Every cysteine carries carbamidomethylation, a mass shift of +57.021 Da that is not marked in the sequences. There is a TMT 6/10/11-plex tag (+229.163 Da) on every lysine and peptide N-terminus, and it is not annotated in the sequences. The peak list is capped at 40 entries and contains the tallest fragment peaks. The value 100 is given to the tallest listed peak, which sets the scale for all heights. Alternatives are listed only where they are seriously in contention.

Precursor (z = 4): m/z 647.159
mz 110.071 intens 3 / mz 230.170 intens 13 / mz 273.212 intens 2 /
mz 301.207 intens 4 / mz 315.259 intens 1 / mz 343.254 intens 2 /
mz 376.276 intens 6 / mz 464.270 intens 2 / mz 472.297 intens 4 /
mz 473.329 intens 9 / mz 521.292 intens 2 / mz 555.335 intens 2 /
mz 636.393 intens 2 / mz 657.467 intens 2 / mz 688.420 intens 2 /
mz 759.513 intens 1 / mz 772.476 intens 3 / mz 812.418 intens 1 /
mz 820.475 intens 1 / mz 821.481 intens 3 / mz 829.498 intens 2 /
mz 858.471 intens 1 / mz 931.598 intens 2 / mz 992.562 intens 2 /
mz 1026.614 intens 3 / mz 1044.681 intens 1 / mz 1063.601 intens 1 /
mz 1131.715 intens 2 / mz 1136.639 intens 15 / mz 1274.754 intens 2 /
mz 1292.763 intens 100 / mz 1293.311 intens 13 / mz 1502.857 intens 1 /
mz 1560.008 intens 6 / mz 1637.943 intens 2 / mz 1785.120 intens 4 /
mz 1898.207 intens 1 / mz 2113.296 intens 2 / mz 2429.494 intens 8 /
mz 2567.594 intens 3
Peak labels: 376.276 = y(1) +K; 473.329 = y(2) +P; 688.420 = y(4) +TN; 1026.614 = y(7) +PQI; 759.513 = b(3) +KAT; 931.598 = b(5) +AT; 1044.681 = b(6) +I; 1131.715 = b(7) +S; 1560.008 = b(9) +AK; 1785.120 = b(11) +PQ; 1898.207 = b(12) +I; 2113.296 = b(14) +TN; 1293.311 = parent^2; 230.170 = cleaved tag
Proposed peptide: KATATISAKPQITNPK (confidence 0.98)
PTMs: only the fixed ones
Chemical formula: C105[13C]16H209N25[15N]4O31
Matched intensity: 28%
Cleavages seen: 9 of 15
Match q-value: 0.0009
Protein match: WW domain-binding protein 11 (WBP11, Q9Y2W2)
Taxon: Homo sapiens
Neutral mass: 2584.607 Da
Residues the ladder does not order: K1-T3, A4-T5, A8-K9, P10-Q11, T13-N14

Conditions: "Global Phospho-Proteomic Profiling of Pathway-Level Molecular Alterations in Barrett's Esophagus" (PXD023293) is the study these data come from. The sample material stems from Homo sapiens. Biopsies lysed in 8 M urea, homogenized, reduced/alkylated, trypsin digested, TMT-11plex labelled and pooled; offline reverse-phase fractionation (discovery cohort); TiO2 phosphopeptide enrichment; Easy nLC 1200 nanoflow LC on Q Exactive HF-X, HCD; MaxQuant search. The enzyme used for digestion was trypsin. The mass spectrometer was Q Exactive HF-X. The peak lists were processed by MaxQuant, which moves fragments of known charge to their 1+ m/z.